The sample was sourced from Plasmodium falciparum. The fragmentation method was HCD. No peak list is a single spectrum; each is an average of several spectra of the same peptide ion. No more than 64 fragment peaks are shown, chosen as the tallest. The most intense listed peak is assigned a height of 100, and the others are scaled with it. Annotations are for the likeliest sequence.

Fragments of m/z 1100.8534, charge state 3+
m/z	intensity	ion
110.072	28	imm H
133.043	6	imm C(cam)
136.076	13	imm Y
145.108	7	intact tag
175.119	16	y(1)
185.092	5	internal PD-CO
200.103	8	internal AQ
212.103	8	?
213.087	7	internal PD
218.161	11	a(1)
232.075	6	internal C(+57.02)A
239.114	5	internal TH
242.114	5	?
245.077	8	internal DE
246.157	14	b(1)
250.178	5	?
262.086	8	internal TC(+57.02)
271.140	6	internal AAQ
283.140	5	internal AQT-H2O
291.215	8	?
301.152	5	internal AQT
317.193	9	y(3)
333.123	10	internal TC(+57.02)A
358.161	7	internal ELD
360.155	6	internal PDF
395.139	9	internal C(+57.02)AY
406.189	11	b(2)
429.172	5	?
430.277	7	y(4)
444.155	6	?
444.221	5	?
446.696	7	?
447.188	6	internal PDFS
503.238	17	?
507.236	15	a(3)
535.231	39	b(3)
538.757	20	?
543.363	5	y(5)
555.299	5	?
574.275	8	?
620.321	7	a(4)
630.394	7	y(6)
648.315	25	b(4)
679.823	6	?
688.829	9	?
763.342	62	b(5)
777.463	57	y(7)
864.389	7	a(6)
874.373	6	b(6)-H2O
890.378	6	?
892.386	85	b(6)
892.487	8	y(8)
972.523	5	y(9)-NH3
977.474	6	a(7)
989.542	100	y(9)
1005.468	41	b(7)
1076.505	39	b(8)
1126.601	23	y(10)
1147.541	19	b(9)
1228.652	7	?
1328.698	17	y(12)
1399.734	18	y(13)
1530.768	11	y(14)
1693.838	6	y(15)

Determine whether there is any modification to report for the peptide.
Yes; an iTRAQ 4-plex tag on the N-terminus, carbamidomethylation on C2 and carbamidomethylation on C12.

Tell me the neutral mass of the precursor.
Result 3299.538 Da; calc: (m/z − 1.00728) × 3.

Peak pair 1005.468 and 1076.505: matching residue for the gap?
Gap: 71.037 | Match: alanine (A) | Residue mass: 71.037

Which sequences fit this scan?
(+144.10)-TC(+57.02)ELDELAAQTC(+57.02)AYMATTHPDFSILAAR
Probability correct: 99%

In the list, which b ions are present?
b1, b2, b3, b4, b5, b6, b7, b8 and b9.

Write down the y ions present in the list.
y1, y3, y4, y5, y6, y7, y8, y9, y10, y12, y13, y14 and y15.

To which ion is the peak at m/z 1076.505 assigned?
The ion b(8) accounts for m/z 1076.505: the first 8 residues (TCELDELA), charge 1+.